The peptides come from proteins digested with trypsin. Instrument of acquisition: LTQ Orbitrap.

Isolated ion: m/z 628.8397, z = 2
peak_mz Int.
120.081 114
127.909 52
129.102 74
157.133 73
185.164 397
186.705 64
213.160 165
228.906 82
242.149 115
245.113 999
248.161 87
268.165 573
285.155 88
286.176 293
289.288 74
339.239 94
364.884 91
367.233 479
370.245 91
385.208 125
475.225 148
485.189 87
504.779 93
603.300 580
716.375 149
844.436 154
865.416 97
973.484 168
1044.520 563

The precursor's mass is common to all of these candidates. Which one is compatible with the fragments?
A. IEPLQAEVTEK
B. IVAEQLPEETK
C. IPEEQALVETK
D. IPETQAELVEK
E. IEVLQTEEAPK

Option B. b and y ions matched: 0 for A, 7 for B, 1 for C, 0 for D and 0 for E.

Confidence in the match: confident
Marked peaks: 129.102 y1-H2O, 185.164 a2, 213.160 b2, 248.161 y2, 603.300 y5, 716.375 y6, 844.436 y7, 973.484 y8, 1044.520 y9